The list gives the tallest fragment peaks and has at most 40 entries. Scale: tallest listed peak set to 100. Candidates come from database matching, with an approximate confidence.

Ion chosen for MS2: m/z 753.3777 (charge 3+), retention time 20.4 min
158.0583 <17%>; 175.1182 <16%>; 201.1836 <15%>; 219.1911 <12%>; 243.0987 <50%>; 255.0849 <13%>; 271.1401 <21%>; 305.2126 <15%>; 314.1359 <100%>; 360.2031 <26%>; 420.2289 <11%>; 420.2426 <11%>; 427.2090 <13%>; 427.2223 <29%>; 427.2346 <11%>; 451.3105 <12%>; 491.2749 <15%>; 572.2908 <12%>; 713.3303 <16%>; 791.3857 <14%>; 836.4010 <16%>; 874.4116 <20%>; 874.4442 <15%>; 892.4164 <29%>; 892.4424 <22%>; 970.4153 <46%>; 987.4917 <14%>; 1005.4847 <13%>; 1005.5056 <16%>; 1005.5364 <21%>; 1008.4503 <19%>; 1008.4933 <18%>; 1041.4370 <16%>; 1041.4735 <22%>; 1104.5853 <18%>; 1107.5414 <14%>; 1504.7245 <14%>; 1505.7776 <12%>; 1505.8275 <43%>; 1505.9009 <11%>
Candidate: [+304.2054]-N[+0.9840]AGQDTIVLAGAEYGSGSSR (0.99)
Chemical formula: C87[13C]7H152N27[15N]O36
Error: -0.7 ppm
Cleavages seen: 10 of 19
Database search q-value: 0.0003
Neutral mass: 2257.111 Da
Labelled peaks: 175.1182 y1; 305.2126 whole tag; 420.2426 b1; 491.2749 b2; 713.3303 y7; 791.3857 b5; 874.4116 b6-H2O; 892.4424 b6; 970.4153 y10; 987.4917 b7-H2O; 1005.5056 b7; 1041.4735 y11; 1104.5853 b8

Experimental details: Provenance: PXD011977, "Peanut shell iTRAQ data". Material from Arachis hypogaea was analysed. Sample details: run type: fraction series; material: shell; extract: high-pH reversed-phase peptide fraction; itraq channels: mixed treatment conditions. Protease for the digest: trypsin. The instrument in this experiment was TripleTOF 5600.